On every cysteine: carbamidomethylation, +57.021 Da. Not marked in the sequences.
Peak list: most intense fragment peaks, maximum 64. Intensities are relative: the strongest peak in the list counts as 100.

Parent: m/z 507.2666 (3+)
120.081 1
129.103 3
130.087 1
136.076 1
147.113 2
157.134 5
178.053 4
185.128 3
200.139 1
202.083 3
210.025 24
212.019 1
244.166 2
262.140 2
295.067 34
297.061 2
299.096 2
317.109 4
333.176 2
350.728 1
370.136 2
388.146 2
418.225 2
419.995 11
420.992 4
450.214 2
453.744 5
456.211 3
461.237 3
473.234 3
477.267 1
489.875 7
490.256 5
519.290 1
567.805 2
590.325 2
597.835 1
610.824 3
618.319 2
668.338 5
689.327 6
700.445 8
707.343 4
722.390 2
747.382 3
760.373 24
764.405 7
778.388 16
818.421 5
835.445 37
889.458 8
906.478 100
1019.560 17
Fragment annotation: 147.113 y1 +K, 262.140 y2 +D, 333.176 y3 +A, 461.237 y5 +GA, 764.405 y7 +FR, 835.445 y8 +A, 418.225 y8^2+, 906.478 y9 +A, 453.744 y9^2+, 1019.560 y10 +I, 610.824 y12^2+ +SN, 668.338 y13^2+ +D, 185.128 b2 +LA, 129.103 y1-H2O, 130.087 y1-NH3, 747.382 y7-NH3, 818.421 y8-NH3, 889.458 y9-NH3, 157.134 a2, 202.083 internal SN, 299.096 internal DSN-H2O, 317.109 internal DSN, 388.146 internal ADSN, 120.081 Imm-F
What it could be: {"LADSNIAAFRGAADK": 0.99}
Modifications: none | Mass error: -0.7 ppm | Bond coverage: 10 of 14 | Source protein: Uncharacterized protein (CHLRE_09g405500v5, A0A2K3DF70) | Taxon: Chlamydomonas reinhardtii | Observed mass: 1518.778 Da

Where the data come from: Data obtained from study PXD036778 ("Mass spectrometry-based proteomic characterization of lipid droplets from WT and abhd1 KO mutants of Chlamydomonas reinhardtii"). The sample is from Chlamydomonas reinhardtii. Conditions of this sample: material: isolated lipid droplets; treatment: nitrogen starvation; genotype: abhd1-2 knockout. Digestion protease: trypsin. Note that the instrument was Q Exactive HF.